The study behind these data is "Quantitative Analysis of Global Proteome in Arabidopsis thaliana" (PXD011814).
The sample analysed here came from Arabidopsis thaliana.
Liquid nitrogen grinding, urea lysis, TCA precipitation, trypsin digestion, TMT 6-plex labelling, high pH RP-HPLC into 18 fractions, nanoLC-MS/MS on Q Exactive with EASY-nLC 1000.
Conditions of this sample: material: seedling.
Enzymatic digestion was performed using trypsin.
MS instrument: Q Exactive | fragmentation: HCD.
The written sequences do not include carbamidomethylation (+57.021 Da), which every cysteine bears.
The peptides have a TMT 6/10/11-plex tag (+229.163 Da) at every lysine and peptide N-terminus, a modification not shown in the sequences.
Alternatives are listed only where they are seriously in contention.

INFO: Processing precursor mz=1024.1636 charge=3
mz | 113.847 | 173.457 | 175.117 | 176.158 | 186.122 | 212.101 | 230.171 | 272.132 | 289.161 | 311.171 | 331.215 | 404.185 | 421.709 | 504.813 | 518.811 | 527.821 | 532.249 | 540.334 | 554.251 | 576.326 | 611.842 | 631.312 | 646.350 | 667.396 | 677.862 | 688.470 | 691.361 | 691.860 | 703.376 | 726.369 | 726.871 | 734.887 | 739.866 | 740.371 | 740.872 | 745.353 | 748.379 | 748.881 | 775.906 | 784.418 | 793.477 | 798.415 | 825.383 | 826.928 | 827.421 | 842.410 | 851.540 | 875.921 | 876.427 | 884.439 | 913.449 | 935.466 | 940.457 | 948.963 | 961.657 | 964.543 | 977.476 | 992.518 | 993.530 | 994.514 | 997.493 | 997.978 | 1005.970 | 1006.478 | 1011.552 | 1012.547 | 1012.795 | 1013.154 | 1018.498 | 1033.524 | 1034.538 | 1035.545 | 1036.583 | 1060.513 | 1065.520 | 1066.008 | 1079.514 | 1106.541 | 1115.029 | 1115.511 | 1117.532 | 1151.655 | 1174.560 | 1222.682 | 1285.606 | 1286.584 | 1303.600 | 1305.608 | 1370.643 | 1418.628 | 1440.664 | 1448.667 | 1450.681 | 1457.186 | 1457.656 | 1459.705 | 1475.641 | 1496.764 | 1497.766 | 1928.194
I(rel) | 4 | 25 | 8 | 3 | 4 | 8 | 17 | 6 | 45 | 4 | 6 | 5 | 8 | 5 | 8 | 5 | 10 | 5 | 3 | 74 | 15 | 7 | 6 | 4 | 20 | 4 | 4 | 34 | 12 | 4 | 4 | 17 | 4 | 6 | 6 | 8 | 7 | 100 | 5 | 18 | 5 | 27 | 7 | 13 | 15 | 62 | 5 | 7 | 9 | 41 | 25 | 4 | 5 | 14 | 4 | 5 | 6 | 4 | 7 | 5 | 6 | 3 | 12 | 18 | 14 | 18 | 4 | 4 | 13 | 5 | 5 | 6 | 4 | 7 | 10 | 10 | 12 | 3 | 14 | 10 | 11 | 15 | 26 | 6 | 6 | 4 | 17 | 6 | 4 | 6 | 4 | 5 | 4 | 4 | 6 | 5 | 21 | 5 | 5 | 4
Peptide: TKYGQDACNVGDEGGFAPNVQDNR (0.99)
Mods: only the fixed ones
Elemental formula: C123[13C]8H202N36[15N]2O45S
Calculated monoisotopic mass: 3069.4616 Da
Precursor mass error: +2.4 ppm
Bond coverage: 22 of 23
Neutral mass: 3069.469 Da
Stretches of unproven order: G4-Q5
Assignments:
ion	m/z
y1	175.12
PN internal	212.10
intact tag	230.17
y2-NH3	272.13
y2	289.16
PNV internal	311.17
b1	331.22
y3	404.19
y7(2+)	421.71
b5(2+)	518.81
y4	532.25
b6(2+)	576.33
b7(2+)	611.84
y5	631.31
b2	688.47
b8(2+)	691.86
b9-H2O(2+)	739.87
b9-NH3(2+)	740.37
b9-NH3(2+) M+1	740.87
y6	745.35
b9(2+)	748.88
b10(2+)	798.42
y7-NH3	825.38
b11(2+)	826.93
y7	842.41
b3	851.54
b12-NH3(2+)	875.92
b12-NH3(2+) M+1	876.43
b12(2+)	884.44
y8	913.45
b13-NH3(2+)	940.46
b13(2+)	948.96
b14(2+)	977.48
b15(2+)	1005.97
b15(2+) M+1	1006.48
precursor-NH3(3+)	1018.50
y9	1060.51
b16(2+)	1079.51
b17(2+)	1115.03
y10	1117.53
b6	1151.66
y11	1174.56
b7	1222.68
y12-H2O	1285.61
y12-NH3	1286.58
y12	1303.60
y23(2+)	1370.64
y13	1418.63
b23(2+)	1448.67
y14-H2O	1457.66
y14	1475.64
b9	1496.76
b9 M+1	1497.77